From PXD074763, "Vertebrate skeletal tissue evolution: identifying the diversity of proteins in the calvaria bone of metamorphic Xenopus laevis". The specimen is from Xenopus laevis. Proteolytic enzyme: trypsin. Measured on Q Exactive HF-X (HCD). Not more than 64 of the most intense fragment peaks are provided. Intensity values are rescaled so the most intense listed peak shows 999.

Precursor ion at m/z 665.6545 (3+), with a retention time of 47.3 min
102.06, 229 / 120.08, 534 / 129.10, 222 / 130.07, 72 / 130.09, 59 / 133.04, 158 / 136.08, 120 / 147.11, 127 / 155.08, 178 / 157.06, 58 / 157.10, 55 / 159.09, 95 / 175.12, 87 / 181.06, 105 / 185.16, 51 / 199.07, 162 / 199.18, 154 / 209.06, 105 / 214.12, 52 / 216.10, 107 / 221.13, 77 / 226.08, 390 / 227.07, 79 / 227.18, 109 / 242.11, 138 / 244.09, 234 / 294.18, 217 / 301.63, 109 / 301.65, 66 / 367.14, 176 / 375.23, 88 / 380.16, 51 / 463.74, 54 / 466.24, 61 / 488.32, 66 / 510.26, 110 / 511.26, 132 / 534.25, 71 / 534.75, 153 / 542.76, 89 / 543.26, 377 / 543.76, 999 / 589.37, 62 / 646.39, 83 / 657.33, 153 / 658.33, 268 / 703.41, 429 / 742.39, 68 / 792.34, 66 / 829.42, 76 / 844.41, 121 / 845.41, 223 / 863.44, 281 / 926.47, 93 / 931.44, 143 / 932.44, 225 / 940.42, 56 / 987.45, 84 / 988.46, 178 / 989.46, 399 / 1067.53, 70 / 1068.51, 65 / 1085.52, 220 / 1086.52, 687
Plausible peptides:
- LLVDDENEGFC[Carbamidomethyl]GGTILSR, probability 0.99
Modified residues: carbamidomethylation on C11 | Theoretical neutral mass: 1993.9415 Da | Mass error: +0.1 ppm | Cleavages seen: 9 of 17 | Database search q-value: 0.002 | Protein: coagulation factor Xa (f10.L, Q6PAG2) | Taxon: Xenopus laevis | Stretches of unproven order: V3-E8, G9-F10, L16-S17
Peak annotations: 120.08 Imm-F | 703.41 y7 | 863.44 y8 | 102.06 Imm-E | 133.04 Imm-C(cam) | 199.18 a2 | 227.18 b2 | 216.10 internal-GGT | 375.23 y3 | 175.12 y1 | 646.39 y6 | 1067.53 y10 | 488.32 y4 | 589.37 y5